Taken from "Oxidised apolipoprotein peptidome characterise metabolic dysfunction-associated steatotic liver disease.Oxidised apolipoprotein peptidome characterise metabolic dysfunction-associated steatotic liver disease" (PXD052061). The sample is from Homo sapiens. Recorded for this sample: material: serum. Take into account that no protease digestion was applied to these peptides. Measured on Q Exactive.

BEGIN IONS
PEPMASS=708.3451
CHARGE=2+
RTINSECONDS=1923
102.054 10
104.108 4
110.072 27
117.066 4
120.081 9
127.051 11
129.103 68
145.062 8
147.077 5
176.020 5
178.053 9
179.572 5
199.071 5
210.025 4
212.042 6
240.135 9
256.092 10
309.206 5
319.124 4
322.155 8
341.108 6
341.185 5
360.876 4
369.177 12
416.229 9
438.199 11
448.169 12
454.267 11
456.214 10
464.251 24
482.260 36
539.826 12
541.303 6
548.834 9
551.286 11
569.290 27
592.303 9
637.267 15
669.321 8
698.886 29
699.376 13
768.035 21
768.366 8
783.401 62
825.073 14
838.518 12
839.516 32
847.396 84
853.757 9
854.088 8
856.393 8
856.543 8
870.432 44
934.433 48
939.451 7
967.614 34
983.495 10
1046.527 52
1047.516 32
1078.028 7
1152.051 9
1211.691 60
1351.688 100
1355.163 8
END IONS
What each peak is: 322.16 is y2; 637.27 is y5; 847.40 is y7; 934.43 is y8; 1047.52 is y9; 369.18 is b3; 482.26 is b4; 569.29 is b5; 783.40 is y7-CH4SO; 870.43 is y8-CH4SO; 464.25 is b4-H2O; 551.29 is b5-H2O; 341.19 is a3; 454.27 is a4; 102.05 is Imm-E
Candidate peptides:
#1 [Gln->pyro-Glu]-QEKLSPLGEEM[Oxidation]R - very likely, 90%
Modified residues: cyclisation to pyroglutamate on the N-terminus and oxidation on M11
Precursor mass error: -0.4 ppm
Bond coverage: 5 of 11
Precursor neutral mass: 1414.676 Da
Order not fixed by the main ion series: Q1-K3, P6-L7, G8-E10, M11-R12